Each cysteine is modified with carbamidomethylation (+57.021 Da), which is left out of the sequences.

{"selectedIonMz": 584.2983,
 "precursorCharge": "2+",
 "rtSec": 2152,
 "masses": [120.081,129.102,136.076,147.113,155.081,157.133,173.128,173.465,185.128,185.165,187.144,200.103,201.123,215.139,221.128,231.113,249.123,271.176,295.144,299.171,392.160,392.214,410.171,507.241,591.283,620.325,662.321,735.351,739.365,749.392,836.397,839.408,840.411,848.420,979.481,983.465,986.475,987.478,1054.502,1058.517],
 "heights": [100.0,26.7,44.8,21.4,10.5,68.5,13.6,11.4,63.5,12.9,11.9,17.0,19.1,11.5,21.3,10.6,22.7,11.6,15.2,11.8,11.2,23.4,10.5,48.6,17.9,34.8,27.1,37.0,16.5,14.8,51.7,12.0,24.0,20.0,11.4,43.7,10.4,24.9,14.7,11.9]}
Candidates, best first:
1. LAFTDIN(+0.98)GTSK: 99%
Modifications: deamidation on N7
Formula: C51H82N12O19
Monoisotopic mass: 1166.5819 Da
Error: +0.1 ppm
Intensity explained: 59%
Bond coverage: 8 of 10
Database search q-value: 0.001
Annotation: immonium F at 120.081; y1-H2O at 129.102; y1 at 147.113; a2 at 157.133; b2 at 185.128; int. FT-CO at 221.128; int. FT-H2O at 231.113; int. FT at 249.123; y4 at 392.214; y5 at 507.241; y6 at 620.325; y7 at 735.351; y8 at 836.397; y9 at 983.465; y10 at 1054.502

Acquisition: Enzyme: trypsin. The spectra come from Orbitrap Fusion, and fragmentation was by HCD.